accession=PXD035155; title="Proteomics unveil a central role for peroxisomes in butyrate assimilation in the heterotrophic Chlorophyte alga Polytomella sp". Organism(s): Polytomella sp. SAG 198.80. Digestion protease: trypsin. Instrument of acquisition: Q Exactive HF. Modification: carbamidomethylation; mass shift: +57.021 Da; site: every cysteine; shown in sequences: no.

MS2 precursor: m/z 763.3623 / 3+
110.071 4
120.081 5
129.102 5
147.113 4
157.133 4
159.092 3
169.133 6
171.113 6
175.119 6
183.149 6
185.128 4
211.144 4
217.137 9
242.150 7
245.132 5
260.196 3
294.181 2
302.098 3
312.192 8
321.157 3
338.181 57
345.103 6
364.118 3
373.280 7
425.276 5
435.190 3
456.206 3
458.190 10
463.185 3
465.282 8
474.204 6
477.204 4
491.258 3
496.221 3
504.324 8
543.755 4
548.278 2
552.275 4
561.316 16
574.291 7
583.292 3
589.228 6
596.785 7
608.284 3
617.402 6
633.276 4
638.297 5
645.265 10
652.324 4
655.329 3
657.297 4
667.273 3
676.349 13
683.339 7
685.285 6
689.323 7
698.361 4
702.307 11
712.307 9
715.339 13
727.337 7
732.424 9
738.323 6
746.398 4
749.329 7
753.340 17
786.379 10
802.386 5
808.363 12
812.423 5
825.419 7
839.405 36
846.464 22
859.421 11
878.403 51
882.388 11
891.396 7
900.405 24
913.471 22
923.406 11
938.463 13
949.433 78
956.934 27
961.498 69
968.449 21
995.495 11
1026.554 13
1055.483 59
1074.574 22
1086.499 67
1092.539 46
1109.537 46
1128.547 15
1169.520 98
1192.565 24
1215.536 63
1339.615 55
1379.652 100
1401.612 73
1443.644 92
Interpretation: TPILTM[Oxidation]DVWEHAYYVDYR [0.99]
Matched intensity: 32%
Cleavages seen: 12 of 17
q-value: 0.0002
Protein: Superoxide dismutase (A6XGW3)
Location: 139-156
Precursor neutral mass: 2287.065 Da
Stretches of unproven order: T1-I3, T5-M6, D7-V8, V15-D16
Annotated peaks:
  949.43 y7+
  1401.61 y10+
  1086.50 y8+
  1215.54 y9+
  338.18 y2+
  1339.62 b11+
  878.40 y6+
  715.34 y5+
  808.36 y12++
  923.41 y14-H2O++
  312.19 b3+
  171.11 a2+
  175.12 y1+
  425.28 b4+
  552.28 y4+
  543.76 y8++
  110.07 H immonium
  364.12 internal TM[Oxidation]D
  321.16 y2-NH3+
  435.19 y3-H2O+
  463.19 internal TM[Oxidation]DV
  159.09 W immonium
  608.28 y9++
  294.18 b3-H2O+